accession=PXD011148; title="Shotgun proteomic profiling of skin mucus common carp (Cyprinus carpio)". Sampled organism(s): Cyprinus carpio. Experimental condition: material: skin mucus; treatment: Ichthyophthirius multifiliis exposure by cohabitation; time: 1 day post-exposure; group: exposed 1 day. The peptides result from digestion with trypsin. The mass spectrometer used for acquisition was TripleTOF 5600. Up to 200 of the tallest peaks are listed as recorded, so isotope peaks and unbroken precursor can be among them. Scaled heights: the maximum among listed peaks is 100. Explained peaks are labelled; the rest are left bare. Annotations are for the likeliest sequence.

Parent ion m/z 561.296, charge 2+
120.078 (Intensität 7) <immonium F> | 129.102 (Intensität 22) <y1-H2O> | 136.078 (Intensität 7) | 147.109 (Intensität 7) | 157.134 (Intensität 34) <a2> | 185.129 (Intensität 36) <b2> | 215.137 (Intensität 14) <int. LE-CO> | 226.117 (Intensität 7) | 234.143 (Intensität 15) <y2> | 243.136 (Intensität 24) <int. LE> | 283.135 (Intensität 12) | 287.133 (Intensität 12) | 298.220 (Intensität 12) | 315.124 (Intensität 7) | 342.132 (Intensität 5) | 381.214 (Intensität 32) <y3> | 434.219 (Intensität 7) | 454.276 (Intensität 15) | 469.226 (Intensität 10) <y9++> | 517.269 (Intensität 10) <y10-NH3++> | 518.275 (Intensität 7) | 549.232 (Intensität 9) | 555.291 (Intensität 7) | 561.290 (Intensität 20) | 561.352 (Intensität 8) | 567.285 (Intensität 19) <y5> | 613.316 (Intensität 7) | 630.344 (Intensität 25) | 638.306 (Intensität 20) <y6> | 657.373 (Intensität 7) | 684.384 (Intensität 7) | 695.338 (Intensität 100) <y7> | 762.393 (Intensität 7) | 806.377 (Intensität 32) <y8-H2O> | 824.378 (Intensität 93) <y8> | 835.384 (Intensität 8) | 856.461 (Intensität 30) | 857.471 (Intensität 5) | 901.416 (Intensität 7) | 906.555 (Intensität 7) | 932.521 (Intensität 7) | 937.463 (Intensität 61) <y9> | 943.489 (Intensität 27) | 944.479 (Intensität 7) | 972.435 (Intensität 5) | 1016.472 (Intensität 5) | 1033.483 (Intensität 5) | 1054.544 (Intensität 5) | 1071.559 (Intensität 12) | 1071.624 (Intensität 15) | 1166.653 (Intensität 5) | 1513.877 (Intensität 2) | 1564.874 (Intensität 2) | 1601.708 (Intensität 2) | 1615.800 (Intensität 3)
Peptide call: ALLEGAGEFSK (confidence 0.99)
Mods: none; Molecular formula: C50H80N12O17; Monoisotopic mass: 1120.5764 Da; Order not shown by the fragments: A1-L2, G7-E8, S10-K11